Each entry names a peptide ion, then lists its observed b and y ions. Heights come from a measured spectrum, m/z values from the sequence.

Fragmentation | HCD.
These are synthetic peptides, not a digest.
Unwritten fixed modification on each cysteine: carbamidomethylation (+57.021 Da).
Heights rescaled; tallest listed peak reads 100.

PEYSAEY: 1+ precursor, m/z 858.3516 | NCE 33
	182.081=4 = y1
	227.103=100 = b2
	311.124=4 = y2
	382.161=2 = y3
	390.166=40 = b3
	469.193=1 = y4
	477.198=16 = b4
	548.235=9 = b5
	632.256=5 = y5
	677.278=10 = b6

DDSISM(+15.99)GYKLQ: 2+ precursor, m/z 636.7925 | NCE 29
	147.076=40 = y1
	231.061=41 = b2
	260.160=19 = y2
	318.093=79 = b3
	378.191=2 = y6^2
	388.255=32 = y3
	421.707=13 = y7^2
	431.177=8 = b4
	478.250=4 = y8^2
	507.216=2 = b9^2
	518.209=7 = b5
	521.766=2 = y9^2
	551.319=6 = y4
	608.340=35 = y5
	665.245=2 = b6
	722.266=3 = b7
	755.376=18 = y6
	842.408=100 = y7
	885.329=10 = b8
	955.492=8 = y8
	1013.424=7 = b9
	1042.524=6 = y9
	1126.509=17 = b10

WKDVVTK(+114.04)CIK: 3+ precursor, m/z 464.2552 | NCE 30
	147.113=32 = y1
	260.197=10 = y2
	314.676=2 = b5^2
	315.182=12 = b2
	331.686=4 = y4^2
	365.200=3 = b6^2
	382.210=27 = y5^2
	420.228=53 = y3
	430.208=18 = b3
	431.744=7 = y6^2
	481.279=2 = y7^2
	486.269=2 = b7^2
	529.277=49 = b4
	538.792=3 = y8^2
	602.840=26 = y9^2
	628.345=19 = b5
	662.365=52 = y4
	729.393=3 = b6
	763.413=100 = y5
	862.482=14 = y6
	961.550=4 = y7
	1076.577=3 = y8

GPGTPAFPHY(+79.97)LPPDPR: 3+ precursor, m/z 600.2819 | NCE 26
	155.081=6 = b2
	175.119=3 = y1
	212.103=4 = b3
	272.172=100 = y2
	313.151=18 = b4
	553.229=1 = b10^2
	581.304=8 = y5
	586.268=5 = y9^2
	609.771=3 = b11^2
	658.297=2 = b12^2
	659.803=3 = y10^2
	694.388=2 = y6
	695.321=2 = y11^2
	743.848=29 = y12^2
	764.337=11 = b14^2
	794.371=1 = y13^2
	822.882=5 = y14^2
	1171.530=2 = y9
	1218.534=6 = b11

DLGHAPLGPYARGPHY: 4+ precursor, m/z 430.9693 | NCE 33
	182.081=67 = y1
	212.103=2 = b4^2
	229.118=12 = b2
	247.622=2 = b5^2
	286.140=1 = b3
	296.148=10 = b6^2
	319.140=13 = y2
	320.828=23 = y8^3
	339.835=4 = y9^3
	350.680=8 = y6^2
	381.201=2 = b8^2
	409.880=7 = y11^3
	416.193=3 = y3
	416.888=5 = b12^3
	423.199=17 = b4
	432.212=22 = y7^2
	473.214=5 = y4
	479.246=6 = y13^3
	480.738=57 = y8^2
	494.236=25 = b5
	498.253=21 = y14^3
	509.249=100 = y9^2
	535.948=2 = y15^3
	565.791=17 = y10^2
	591.289=8 = b6
	614.317=40 = y11^2
	629.315=5 = y5
	649.836=19 = y12^2
	700.353=14 = y6
	863.416=12 = y7
	960.469=7 = y8
	1017.490=19 = y9
	1130.574=2 = y10